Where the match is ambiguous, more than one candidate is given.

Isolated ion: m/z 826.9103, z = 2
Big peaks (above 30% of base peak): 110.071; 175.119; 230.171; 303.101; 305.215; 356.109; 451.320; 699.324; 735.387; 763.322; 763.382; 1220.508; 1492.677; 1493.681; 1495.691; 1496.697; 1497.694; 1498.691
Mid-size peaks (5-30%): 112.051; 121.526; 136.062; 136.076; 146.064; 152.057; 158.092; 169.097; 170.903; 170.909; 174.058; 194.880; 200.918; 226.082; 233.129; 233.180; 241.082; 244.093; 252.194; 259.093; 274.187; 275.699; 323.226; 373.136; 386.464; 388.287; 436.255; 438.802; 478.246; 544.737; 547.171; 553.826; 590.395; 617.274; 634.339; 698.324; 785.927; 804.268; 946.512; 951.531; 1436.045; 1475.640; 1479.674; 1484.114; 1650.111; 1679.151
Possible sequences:
#1 [+42.0106]-MEEDQELERK[+304.2071], highly likely
Mods: acetylation on the N-terminus and a TMTpro tag on K10; Chemical formula: C62[13C]7H114N16[15N]2O26S; Calculated monoisotopic mass: 1651.8048 Da; Explained intensity: 13%; Backbone bonds with an ion: 5 of 9; Source protein: DNA-directed RNA polymerases I and III subunit RPAC2 (POLR1D, P0DPB6); Species: Homo sapiens; Observed mass: 1651.806 Da; Order not fixed by the main ion series: E3-D4, Q5-E6, L7-R9
Peak assignments: 305.215 = cleaved tag | 451.320 = y1 | 303.101 = b2 | 547.171 = b4 | 174.058 = b1 | 804.268 = b6 | 553.826 = y6²⁺ | 590.395 = y2-NH3 | 146.064 = a1

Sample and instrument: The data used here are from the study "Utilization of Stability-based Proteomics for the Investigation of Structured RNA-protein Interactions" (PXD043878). Organism: Homo sapiens. Recorded for this sample: strain: LNCaP; material: nuclear lysate. The proteins underwent trypsin digestion. Mass spectrometer Orbitrap Exploris 480, fragmentation HCD.